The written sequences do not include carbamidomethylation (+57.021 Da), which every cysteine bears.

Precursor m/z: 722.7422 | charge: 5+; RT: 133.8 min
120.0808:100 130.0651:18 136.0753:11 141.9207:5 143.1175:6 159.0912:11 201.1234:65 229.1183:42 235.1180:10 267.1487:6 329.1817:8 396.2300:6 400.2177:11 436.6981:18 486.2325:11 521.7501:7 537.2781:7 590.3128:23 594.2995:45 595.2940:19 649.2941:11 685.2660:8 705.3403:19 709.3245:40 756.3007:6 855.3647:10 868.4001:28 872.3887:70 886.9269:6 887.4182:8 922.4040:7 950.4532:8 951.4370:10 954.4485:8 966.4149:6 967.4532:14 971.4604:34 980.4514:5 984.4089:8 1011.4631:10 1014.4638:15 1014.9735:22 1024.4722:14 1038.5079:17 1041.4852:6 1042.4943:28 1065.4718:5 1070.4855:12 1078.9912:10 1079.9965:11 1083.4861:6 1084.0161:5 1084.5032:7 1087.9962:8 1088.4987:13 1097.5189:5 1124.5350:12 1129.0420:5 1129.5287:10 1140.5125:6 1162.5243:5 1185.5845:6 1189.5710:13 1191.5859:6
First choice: VEMEDAHTAVVGIPHGLEDWSFFAVYDGHAGSR(+10), probability 0.90
Molecular formula: C155[13C]6H231N39[15N]4O50S
Precursor mass error: +2.4 ppm
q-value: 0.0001
Taxon: Homo sapiens
Fragment assignments: 329.1817 -> y3, 400.2177 -> y4, 537.2781 -> y5, 594.2995 -> y6, 709.3245 -> y7, 872.3887 -> y8, 436.6981 -> y8++, 971.4604 -> y9, 486.2325 -> y9++, 1042.4943 -> y10, 521.7501 -> y10++, 1189.5710 -> y11, 1129.5287 -> y20++, 229.1183 -> b2, 984.4089 -> b9, 1083.4861 -> b10, 855.3647 -> y8-NH3, 1065.4718 -> b10-H2O, 201.1234 -> a2, 235.1180 -> internal PH, 649.2941 -> internal PHGLED, 120.0808 -> imm(F), 136.0753 -> imm(Y), 159.0912 -> imm(W)

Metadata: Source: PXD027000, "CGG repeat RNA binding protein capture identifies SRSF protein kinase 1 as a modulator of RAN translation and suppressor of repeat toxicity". The sample analysed here came from Homo sapiens. Conditions of this sample: strain: HEK293T; material: cells; extract: FLAG pull-down of PP7-tagged RNA. The digest was prepared with trypsin. Recorded with HCD fragmentation (instrument: Orbitrap Fusion).